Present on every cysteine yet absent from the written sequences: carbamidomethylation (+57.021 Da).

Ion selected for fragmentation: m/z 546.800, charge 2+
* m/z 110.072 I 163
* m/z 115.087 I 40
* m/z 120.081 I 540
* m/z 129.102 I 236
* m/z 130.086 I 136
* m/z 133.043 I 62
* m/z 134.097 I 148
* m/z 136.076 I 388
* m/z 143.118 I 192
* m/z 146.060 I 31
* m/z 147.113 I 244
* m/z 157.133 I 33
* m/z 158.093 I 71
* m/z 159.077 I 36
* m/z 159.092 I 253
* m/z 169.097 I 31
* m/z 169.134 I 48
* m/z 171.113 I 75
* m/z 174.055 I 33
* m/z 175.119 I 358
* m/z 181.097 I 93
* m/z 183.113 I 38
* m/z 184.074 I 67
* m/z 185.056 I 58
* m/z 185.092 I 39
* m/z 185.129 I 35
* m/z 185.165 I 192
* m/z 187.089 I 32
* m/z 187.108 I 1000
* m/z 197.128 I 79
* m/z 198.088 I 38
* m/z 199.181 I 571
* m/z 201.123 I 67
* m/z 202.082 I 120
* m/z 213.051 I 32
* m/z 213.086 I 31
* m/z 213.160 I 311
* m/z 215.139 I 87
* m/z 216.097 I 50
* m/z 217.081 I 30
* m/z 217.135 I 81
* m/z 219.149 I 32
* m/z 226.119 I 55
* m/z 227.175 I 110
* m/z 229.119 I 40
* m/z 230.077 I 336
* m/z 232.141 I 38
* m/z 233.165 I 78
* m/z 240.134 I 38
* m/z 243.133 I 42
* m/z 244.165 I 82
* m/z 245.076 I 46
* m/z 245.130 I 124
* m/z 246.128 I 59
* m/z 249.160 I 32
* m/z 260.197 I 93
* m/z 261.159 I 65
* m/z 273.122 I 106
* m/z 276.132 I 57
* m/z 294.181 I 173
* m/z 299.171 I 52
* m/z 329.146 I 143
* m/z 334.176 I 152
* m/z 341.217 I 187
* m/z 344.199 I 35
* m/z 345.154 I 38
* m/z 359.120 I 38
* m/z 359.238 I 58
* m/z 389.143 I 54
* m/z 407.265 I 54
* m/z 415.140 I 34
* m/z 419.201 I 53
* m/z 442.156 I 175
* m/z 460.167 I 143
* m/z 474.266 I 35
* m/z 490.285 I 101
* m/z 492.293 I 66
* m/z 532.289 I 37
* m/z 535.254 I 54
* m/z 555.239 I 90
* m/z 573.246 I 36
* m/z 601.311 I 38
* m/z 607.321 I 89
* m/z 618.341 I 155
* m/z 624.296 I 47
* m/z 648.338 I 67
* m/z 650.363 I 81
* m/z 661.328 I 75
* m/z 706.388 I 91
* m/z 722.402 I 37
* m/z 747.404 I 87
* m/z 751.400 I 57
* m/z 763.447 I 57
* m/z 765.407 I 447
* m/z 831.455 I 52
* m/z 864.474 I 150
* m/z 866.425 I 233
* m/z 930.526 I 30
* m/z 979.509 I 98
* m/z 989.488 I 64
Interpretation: LLDENTIFK 99%
Theoretical neutral mass: 1091.5863 Da
Bonds covered: 6 of 8
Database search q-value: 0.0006
Neutral mass: 1091.585 Da
Order not fixed by the main ion series: E4-T6
Fragment annotation: 120.081 is immonium F | 129.102 is y1-H2O | 130.086 is y1-NH3 | 147.113 is y1 | 199.181 is a2 | 227.175 is b2 | 294.181 is y2 | 407.265 is y3 | 751.400 is y6 | 866.425 is y7 | 979.509 is y8

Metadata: Species in the dataset: Spodoptera frugiperda and Trichoplusia ni. Sample conditions: strain: Sf21; material: cells; extract: tryptic peptides, high pH reversed-phase prefractionated; method: MaxQuant Andromeda peak list, HCD FTMS. The peptides result from digestion with trypsin. Fragments with a clear isotope pattern were recalculated as singly charged ions.